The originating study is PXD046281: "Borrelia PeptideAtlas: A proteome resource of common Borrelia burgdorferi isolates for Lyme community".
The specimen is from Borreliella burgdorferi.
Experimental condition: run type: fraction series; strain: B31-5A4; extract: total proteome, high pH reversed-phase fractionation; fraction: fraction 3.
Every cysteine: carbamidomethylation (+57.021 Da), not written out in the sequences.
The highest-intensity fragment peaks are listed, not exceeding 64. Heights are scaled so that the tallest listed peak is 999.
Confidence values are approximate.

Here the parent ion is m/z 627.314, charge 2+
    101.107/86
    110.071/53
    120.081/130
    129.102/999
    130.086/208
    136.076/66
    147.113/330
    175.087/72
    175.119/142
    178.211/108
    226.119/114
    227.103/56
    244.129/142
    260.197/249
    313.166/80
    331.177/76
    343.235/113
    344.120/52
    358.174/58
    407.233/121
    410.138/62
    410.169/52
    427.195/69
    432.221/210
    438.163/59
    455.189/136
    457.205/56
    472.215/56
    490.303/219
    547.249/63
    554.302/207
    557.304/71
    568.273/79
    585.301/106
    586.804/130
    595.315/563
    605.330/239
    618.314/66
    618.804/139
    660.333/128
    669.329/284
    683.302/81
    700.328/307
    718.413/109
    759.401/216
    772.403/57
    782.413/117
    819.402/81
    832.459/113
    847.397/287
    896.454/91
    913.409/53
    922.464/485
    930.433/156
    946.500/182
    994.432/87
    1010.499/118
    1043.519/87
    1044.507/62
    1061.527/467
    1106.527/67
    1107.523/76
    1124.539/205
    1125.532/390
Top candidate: KDNNIDFM(ox)LK - 99%
Mods: oxidation on M8; Formula: C54H88N14O18S; Theoretical neutral mass: 1252.6122 Da; Neutral mass: 1252.613 Da
Ions assigned: a1 = 101.107, F immonium = 120.081, y1-H2O = 129.102, y1-NH3 = 130.086, y1 = 147.113, b2-H2O = 226.119, b2-NH3 = 227.103, b2 = 244.129, y2 = 260.197, y3-CH4SO = 343.235, internal DNN = 344.120, b3 = 358.174, y3 = 407.233, internal DFM(ox) = 410.138, b4-NH3 = 455.189, internal DNNI = 457.205, b4 = 472.215, y4-CH4SO = 490.303, y4 = 554.302, a5 = 557.304, b5-NH3 = 568.273, b5 = 585.301, p-CH4SO^2 = 595.315, y5-CH4SO = 605.330, p-H2O^2 = 618.314, p-NH3^2 = 618.804, y5 = 669.329, b6-NH3 = 683.302, b6 = 700.328, y6-CH4SO = 718.413, y6 = 782.413, a7 = 819.402, y7-CH4SO = 832.459, b7 = 847.397, y7 = 896.454, b8-CH4SO = 930.433, y8-CH4SO = 946.500, b8 = 994.432, y8 = 1010.499, b9-CH4SO = 1043.519, b9-CH4SO isotope = 1044.507, y9-CH4SO = 1061.527, b9 = 1107.523, y9 = 1125.532